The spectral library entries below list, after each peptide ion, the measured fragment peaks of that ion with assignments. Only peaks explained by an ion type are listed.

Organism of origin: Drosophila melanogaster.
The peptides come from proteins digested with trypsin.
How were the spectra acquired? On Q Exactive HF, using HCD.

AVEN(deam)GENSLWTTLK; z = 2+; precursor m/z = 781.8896
mz[129.103]=9 "y1-H2O"
mz[130.087]=8 "y1-NH3"
mz[143.118]=100 "a2"
mz[147.113]=21 "y1"
mz[159.092]=3 "imm W"
mz[171.113]=42 "b2"
mz[187.071]=10 "int(GE)"
mz[201.124]=4 "int(SL)"
mz[215.141]=2 "int(TL)"
mz[227.066]=7 "int(EN(deam)-H2O)"
mz[229.118]=3 "int(VE)"
mz[245.076]=6 "int(EN(deam))"
mz[260.196]=12 "y2"
mz[284.088]=2 "int(EN(deam)G-H2O)"
mz[300.156]=3 "b3"
mz[302.098]=3 "int(EN(deam)G)"
mz[315.168]=2 "int(NSL)"
mz[361.243]=14 "y3"
mz[462.293]=30 "y4"
mz[648.374]=35 "y5"
mz[761.466]=14 "y6"
mz[848.490]=18 "y7"
mz[945.511]=3 "y8-NH3"
mz[962.536]=22 "y8"
mz[1091.574]=7 "y9"
mz[1148.601]=21 "y10"
mz[1263.618]=25 "y11"
mz[1374.653]=10 "y12-H2O"
mz[1392.669]=16 "y12"
Probability: 99%